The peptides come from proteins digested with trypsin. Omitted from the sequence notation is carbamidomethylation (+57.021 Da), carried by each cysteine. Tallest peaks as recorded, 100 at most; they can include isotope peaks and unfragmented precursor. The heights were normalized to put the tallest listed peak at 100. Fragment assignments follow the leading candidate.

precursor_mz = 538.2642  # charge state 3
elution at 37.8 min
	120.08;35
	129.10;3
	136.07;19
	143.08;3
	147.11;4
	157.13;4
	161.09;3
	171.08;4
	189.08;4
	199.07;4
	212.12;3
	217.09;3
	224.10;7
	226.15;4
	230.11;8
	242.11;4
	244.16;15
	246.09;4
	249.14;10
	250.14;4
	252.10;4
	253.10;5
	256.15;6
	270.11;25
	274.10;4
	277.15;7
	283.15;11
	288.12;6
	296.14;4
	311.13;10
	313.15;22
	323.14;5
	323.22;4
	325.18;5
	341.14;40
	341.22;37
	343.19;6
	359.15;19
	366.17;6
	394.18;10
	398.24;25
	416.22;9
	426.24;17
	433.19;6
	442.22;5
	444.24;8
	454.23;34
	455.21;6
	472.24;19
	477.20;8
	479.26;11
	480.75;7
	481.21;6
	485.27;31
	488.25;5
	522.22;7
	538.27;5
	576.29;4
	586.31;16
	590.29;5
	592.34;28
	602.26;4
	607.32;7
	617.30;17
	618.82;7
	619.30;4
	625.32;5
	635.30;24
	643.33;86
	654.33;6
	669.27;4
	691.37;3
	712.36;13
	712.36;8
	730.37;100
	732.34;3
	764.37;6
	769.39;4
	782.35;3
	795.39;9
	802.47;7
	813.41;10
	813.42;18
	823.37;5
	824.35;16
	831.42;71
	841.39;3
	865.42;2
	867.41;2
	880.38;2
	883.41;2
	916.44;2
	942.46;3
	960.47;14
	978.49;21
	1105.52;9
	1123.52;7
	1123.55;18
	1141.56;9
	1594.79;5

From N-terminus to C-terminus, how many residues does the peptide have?
16 residues.

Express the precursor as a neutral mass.
1611.771 Da, i.e. (m/z − 1.00728) × 3.

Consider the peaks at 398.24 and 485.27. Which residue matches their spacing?
Peak-to-peak difference 87.03; matches serine (S), residue mass 87.03.

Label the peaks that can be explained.
- y1+, 147.11
- y2+, 244.16
- y3+, 341.22
- y4+, 398.24
- y5+, 485.27
- y6+, 586.31
- y7+, 643.33
- y8+, 730.37
- y9+, 831.42
- y9++, 416.22
- y10+, 978.49
- y11+, 1141.56
- b2+, 217.09
- b3+, 288.12
- b4+, 359.15
- b5+, 472.24
- b6+, 635.30
- b7+, 782.35
- b8+, 883.41
- y1-H2O+, 129.10
- y2-H2O+, 226.15
- y7-H2O+, 625.32
- y8-H2O+, 712.36
- y9-H2O+, 813.41
- y10-H2O+, 960.47
- y10-H2O++, 480.75
- y11-H2O+, 1123.55
- y12-H2O++, 618.82
- y12-NH3++, 619.30
- y13-H2O++, 654.33
- b2-H2O+, 199.07
- b3-H2O+, 270.11
- b4-H2O+, 341.14
- b5-H2O+, 454.23
- b6-H2O+, 617.30
- b7-H2O+, 764.37
- b8-H2O+, 865.42
- a2+, 189.08
- a5+, 444.24
- internal AA, 143.08
- internal SGP-H2O, 224.10
- internal SAA, 230.11
- internal SGP, 242.11
- internal IY, 277.15
- internal YF-CO, 283.15
- internal YF, 311.13
- internal SAAI, 343.19
- imm F, 120.08
- imm Y, 136.07

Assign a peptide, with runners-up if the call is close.
ESAAIYFTSGTSGPPK (confidence 0.99)